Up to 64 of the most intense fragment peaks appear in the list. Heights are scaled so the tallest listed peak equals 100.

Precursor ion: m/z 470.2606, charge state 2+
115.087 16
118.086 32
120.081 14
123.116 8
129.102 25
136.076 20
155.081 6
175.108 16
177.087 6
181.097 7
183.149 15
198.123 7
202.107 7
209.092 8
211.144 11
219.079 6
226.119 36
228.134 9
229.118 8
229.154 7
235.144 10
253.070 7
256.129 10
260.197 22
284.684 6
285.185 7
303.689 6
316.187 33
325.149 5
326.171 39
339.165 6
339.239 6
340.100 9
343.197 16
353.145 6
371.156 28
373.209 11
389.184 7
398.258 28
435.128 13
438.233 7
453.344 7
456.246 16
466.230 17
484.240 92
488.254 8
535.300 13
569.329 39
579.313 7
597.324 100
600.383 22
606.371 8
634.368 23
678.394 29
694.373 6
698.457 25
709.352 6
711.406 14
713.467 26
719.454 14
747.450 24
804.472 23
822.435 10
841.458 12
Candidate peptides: {"IPASDLPQV": 0.98}
Mass error: -0.7 ppm
Explained intensity: 42%
Backbone bonds with an ion: 5 of 8
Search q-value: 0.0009
Protein's organism: Homo sapiens
Neutral mass: 938.507 Da
Residues whose order the peaks leave open: I1-P2, A3-D5
Fragment assignments: [(118.086, "y1+"), (343.197, "y3+"), (211.144, "b2+"), (484.240, "b5+"), (597.324, "b6+"), (694.373, "b7+"), (822.435, "b8+"), (228.134, "y2-H2O+"), (229.118, "y2-NH3+"), (326.171, "y3-NH3+"), (466.230, "b5-H2O+"), (579.313, "b6-H2O+"), (183.149, "a2+"), (456.246, "a5+"), (569.329, "a6+"), (256.129, "internal-PAS"), (371.156, "internal-PASD")]

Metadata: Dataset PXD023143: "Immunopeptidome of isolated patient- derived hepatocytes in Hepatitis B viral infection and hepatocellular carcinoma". The sample analysed here came from Homo sapiens. Sample conditions: extract: HLA-I bound peptides (immunoprecipitation). Which protease was used? None; the peptides were measured undigested. Fragment spectra were generated by HCD and measured on Orbitrap Fusion Lumos.